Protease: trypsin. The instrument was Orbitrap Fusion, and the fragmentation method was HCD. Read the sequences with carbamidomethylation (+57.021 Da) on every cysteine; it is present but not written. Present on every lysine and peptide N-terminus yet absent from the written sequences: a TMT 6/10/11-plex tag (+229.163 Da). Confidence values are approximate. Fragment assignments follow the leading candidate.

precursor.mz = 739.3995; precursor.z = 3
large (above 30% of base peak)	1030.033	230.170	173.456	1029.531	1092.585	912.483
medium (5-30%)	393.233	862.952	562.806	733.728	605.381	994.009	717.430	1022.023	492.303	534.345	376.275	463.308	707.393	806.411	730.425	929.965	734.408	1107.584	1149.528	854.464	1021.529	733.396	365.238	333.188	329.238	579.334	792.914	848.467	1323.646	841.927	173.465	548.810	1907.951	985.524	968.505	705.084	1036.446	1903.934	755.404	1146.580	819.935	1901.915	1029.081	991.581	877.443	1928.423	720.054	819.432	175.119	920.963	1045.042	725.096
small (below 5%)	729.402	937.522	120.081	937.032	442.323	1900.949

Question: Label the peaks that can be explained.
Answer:
* 376.275 = y1 +K
* 463.308 = y2 +S
* 534.345 = y3 +A
* 605.381 = y4 +A
* 848.467 = y6 +NE
* 1092.585 = y8 +PF
* 755.404 = y11++ +FNR
* 819.432 = y12++ +Q
* 862.952 = y13++ +S
* 912.483 = y14++ +V
* 393.233 = b1 +Y
* 492.303 = b2 +V
* 579.334 = b3 +S
* 707.393 = b4 +Q
* 854.464 = b5 +F
* 968.505 = b6 +N
* 562.806 = b7++ +R
* 806.411 = b11++
* 841.927 = b12++ +A
* 877.443 = b13++ +A
* 920.963 = b14++ +S
* 1107.584 = b7-NH3
* 365.238 = a1
* 733.396 = precursor-H2O+++
* 733.728 = precursor-NH3+++
* 120.081 = imm. F
* 230.170 = intact tag
* 819.935 = y12++ 13C

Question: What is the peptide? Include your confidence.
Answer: YVSQFNRPFNEAASK
Confidence: 99%

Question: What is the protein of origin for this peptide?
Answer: Cilia-and flagella-associated protein 96 (CFAP96, A7E2U8), residues 28 to 42.